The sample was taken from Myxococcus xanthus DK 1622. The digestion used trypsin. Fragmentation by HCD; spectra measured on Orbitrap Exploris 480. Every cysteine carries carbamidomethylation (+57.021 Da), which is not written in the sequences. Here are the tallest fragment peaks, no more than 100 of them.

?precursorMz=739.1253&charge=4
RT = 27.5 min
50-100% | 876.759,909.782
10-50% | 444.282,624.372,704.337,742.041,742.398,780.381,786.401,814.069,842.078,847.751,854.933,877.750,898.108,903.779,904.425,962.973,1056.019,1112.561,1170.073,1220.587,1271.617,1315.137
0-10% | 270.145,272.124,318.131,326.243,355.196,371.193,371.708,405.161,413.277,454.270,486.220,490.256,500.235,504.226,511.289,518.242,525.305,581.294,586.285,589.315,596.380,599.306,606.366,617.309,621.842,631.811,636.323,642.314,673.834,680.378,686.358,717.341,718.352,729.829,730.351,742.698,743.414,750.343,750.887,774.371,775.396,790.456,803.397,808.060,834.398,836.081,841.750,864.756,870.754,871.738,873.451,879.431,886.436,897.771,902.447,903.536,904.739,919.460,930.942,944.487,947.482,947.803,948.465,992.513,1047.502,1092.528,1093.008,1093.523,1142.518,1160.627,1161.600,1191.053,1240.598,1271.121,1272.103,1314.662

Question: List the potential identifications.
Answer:
  IIVSTTDLWSEHAEEALRDQNTPVTK, confident

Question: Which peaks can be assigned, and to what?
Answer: 318.131 is internal TTD | 326.243 is b3 | 405.161 is internal STTD | 413.277 is b4 | 444.282 is y4 | 621.842 is y11^2 | 642.314 is y17^3 | 686.358 is y12^2 | 704.337 is y18^3 | 718.352 is b13-H2O^2 | 742.041 is y19^3 | 750.887 is y13^2 | 780.381 is y20^3 | 786.401 is y14^2 | 814.069 is y21^3 | 847.751 is y22^3 | 854.933 is y15^2 | 876.759 is y23^3 | 902.447 is y8 | 909.782 is y24^3 | 919.460 is y16^2 | 947.482 is y25^3 | 948.465 is b17^2 | 962.973 is y17^2 | 1047.502 is y18-NH3^2 | 1056.019 is y18^2 | 1112.561 is y19^2 | 1170.073 is y20^2 | 1220.587 is y21^2 | 1271.121 is y22^2 | 1271.617 is y22^2 isotope

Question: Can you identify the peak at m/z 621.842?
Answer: The signal at m/z 621.842 is annotated y11^2: the last 11 residues (ALRDQNTPVTK), charge 2+.

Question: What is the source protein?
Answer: Restriction/modification enzyme (MXAN_1808, Q1DBB9), residues 111 to 136.

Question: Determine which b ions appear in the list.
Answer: b3, b4 and b17.